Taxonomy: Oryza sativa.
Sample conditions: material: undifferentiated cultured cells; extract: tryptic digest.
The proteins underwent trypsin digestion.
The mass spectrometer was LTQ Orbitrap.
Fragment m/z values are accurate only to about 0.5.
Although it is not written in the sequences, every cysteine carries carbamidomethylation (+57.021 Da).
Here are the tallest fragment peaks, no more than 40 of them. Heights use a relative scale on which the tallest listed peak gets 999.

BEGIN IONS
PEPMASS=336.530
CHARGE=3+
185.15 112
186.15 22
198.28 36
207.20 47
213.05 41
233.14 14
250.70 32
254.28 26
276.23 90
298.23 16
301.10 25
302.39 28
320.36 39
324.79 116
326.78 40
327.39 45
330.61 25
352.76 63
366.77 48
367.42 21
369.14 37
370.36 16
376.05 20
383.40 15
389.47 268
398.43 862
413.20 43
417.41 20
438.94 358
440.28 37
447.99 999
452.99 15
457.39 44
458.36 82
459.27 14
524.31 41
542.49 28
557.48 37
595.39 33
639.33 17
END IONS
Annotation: [(185.15, "a2 or b3++"), (213.05, "b2"), (276.23, "y2"), (320.36, "y5++"), (366.77, "b6++"), (369.14, "b3"), (389.47, "y6-H2O++"), (398.43, "y6++"), (413.20, "y3"), (417.41, "b7++"), (438.94, "y7-H2O++"), (447.99, "y7++"), (595.39, "b5"), (639.33, "y5")]
Best candidate: LVRPEHTR (very high, 99%)
Mods: none
Formula: C43H74N16O12
Intensity explained: 77%
Bond coverage: 6 of 7
Measured neutral mass: 1006.568 Da
Stretches of unproven order: P4-E5